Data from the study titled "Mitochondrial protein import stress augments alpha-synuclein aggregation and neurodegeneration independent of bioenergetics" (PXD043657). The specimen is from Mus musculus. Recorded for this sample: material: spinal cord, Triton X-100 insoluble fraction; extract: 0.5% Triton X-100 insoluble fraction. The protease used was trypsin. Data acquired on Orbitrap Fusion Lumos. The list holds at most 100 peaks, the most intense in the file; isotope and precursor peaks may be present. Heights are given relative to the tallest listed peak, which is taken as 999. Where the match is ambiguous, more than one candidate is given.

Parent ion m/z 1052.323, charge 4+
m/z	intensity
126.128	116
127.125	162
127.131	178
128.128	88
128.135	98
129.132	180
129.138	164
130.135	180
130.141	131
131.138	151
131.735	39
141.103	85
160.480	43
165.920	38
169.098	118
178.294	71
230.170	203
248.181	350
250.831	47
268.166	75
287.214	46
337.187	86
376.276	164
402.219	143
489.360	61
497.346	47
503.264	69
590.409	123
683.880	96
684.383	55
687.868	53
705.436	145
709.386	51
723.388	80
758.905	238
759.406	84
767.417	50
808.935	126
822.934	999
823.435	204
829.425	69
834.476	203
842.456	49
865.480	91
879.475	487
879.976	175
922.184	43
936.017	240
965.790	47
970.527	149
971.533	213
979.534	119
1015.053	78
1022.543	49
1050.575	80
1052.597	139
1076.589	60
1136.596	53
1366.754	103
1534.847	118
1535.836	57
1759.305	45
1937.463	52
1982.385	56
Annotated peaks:
ion	m/z
y1	376.276
y2	489.360
y3	590.409
y4	705.436
y5	834.476
y6	971.533
y10	1366.754
y10++	683.880
y12	1534.847
b13++	687.868
b14++	723.388
b15++	758.905
b16++	822.934
b17++	879.475
b18++	936.017
b19++	979.534
b20++	1015.053
b21++	1050.575
b23++	1136.596
y13-NH3++	808.935
b19-H2O++	970.527
internal PA-CO	141.103
internal PA	169.098
internal VPA	268.166
cleaved tag	230.170
reporter	126.128
reporter	127.125
reporter	127.131
reporter	128.128
reporter	128.135
reporter	129.132
reporter	129.138
reporter	130.135
reporter	130.141
reporter	131.138
y10++ iso1	684.383
b15++ iso1	759.406
b16++ iso1	823.435
b17++ iso1	879.976
Sequences that fit:
1. TK[+229.1629]GDTPASAASTGAAQIISAAGDTLSVPAPAVQHEDTIK[+229.1629] (confidence 0.90)
Mods: a TMT 6/10/11-plex tag on K2 and a TMT 6/10/11-plex tag on K39
Monoisotopic mass: 4205.2221 Da
Intensity explained: 78%
Source protein: MICOS complex subunit Mic60 (Immt, Q8CAQ8)
Organism: Mus musculus
Order not fixed by the main ion series: T1-G13, G22-D23, T24-V27, P28-A29, P30-Q33